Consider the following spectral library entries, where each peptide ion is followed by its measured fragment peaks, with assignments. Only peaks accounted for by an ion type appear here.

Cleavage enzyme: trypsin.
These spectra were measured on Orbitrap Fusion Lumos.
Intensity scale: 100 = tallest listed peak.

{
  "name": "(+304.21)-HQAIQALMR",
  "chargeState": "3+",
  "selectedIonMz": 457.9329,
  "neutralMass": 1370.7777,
  "ms2": [[110.071,32,"H immonium"],[175.119,20,"y1"],[221.640,11,"b1++"],[285.669,100,"b2++"],[289.131,13,"y2-NH3"],[305.215,11,"intact tag"],[313.187,11,"QAI internal"],[321.188,54,"b3++"],[414.279,27,"a1"],[442.273,81,"b1"],[490.280,34,"y4"],[570.335,10,"b2"],[601.311,15,"y5-NH3"],[618.336,56,"y5"],[641.368,11,"b3"],[731.422,43,"y6"],[802.460,21,"y7"],[930.513,10,"y8"]]
}
How sure: very strong

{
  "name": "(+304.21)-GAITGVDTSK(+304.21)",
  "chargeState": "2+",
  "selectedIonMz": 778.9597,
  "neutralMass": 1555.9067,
  "ms2": [[305.214,27,"intact tag"],[362.235,36,"b1"],[405.277,19,"a2"],[433.272,89,"b2"],[451.319,44,"y1"],[518.361,23,"a3"],[538.351,32,"y2"],[546.356,78,"b3"],[639.399,100,"y3"],[647.404,48,"b4"],[704.425,40,"b5"],[754.426,55,"y4"],[769.954,26,"precursor-H2O++"],[775.500,18,"a6"],[803.493,54,"b6"],[853.497,14,"y5"],[910.515,56,"y6"],[918.520,93,"b7"],[1011.562,77,"y7"],[1019.567,26,"b8"],[1088.587,9,"b9-H2O"],[1106.599,22,"b9"],[1124.637,33,"y8"],[1195.682,11,"y9"]]
}
How sure: very strong

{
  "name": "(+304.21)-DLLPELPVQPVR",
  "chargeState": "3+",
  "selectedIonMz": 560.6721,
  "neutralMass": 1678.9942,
  "ms2": [[169.133,9,"PV-CO internal"],[175.119,5,"y1"],[197.128,6,"PV internal"],[199.107,9,"PE-CO internal"],[227.102,29,"PE internal"],[325.186,9,"PVQ internal"],[340.185,5,"LPE internal"],[348.213,15,"y6++"],[354.212,9,"y3-NH3"],[371.239,15,"y3"],[404.755,3,"y7++"],[420.241,35,"b1"],[481.286,3,"y4-H2O"],[482.271,3,"y4-NH3"],[499.297,14,"y4"],[505.329,8,"a2"],[533.324,54,"b2"],[598.366,13,"y5"],[618.414,10,"a3"],[646.408,74,"b3"],[678.390,5,"y6-NH3"],[695.418,100,"y6"],[743.462,2,"b4"],[808.501,16,"y7"],[844.508,4,"a5"],[872.501,26,"b5"],[919.534,3,"y8-H2O"],[937.543,9,"y8"],[985.585,3,"b6"],[1034.597,18,"y9"]]
}
How sure: very strong

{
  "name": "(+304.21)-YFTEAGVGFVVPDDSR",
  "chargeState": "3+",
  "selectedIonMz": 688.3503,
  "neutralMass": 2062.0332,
  "ms2": [[120.081,33,"F immonium"],[262.150,94,"y2"],[305.213,16,"intact tag"],[377.177,34,"y3"],[468.280,21,"b1"],[589.256,90,"y5"],[615.344,35,"b2"],[698.380,22,"b3-H2O"],[787.394,43,"y7"],[845.431,66,"b4"],[916.468,23,"b5"],[934.466,16,"y8"],[973.489,100,"b6"],[991.484,60,"y9"],[1129.578,27,"b8"]]
}
How sure: very strong

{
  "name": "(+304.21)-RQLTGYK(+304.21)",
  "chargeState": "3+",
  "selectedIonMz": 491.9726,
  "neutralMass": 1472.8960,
  "ms2": [[286.677,17,"b2-NH3++"],[295.192,22,"b2++"],[305.214,39,"intact tag"],[451.320,100,"y1"],[461.315,20,"b1"],[498.301,24,"y6-H2O++"],[572.351,51,"b2-NH3"],[671.404,70,"y3"],[772.451,45,"y4"],[843.497,17,"b5-NH3"],[1023.593,17,"b6"]]
}
How sure: very strong